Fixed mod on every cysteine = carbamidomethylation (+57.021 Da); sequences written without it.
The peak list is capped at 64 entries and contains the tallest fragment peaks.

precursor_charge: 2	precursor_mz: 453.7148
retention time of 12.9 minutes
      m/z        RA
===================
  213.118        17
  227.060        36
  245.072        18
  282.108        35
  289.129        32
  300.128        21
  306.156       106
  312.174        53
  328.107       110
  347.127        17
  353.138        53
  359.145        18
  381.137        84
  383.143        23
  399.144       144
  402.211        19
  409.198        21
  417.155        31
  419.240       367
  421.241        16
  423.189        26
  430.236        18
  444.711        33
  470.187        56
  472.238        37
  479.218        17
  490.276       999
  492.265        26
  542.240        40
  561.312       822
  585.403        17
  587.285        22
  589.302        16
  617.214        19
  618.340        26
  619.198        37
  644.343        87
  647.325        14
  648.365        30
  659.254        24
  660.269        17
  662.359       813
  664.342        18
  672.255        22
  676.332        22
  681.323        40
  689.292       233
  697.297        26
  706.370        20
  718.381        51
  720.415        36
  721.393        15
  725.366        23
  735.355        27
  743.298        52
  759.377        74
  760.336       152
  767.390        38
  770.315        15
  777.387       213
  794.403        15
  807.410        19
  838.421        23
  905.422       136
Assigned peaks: y4 at 490.276, y5 at 561.312, y6 at 662.359, y3 at 419.240, y7 at 777.387, b4-H2O at 399.144, b3-H2O at 328.107, y2 at 306.156, y6-H2O at 644.343, y7-H2O at 759.377, b5-H2O at 470.187, precursor-H2O^2+ at 444.711, y2-NH3 at 289.129, b4 at 417.155, y3-NH3 at 402.211, b2 at 245.072
Top hit: EDTAAIMR 99%
PTMs: none
Backbone bonds with an ion: 6 of 7
Protein: Small EDRK-rich factor-like N-terminal domain-containing protein (PDIGIT_LOCUS11787, A0A9W4UM13)
Location: 37-44
Species: Periconia digitata
Residues the ladder does not order: M7-R8

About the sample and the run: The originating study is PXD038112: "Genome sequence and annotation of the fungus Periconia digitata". Taxonomy: Periconia digitata. Sample details: strain: Y3 (CNCM I-4278); material: mycelium. Cleavage enzyme: trypsin. The spectra were recorded on timsTOF Pro.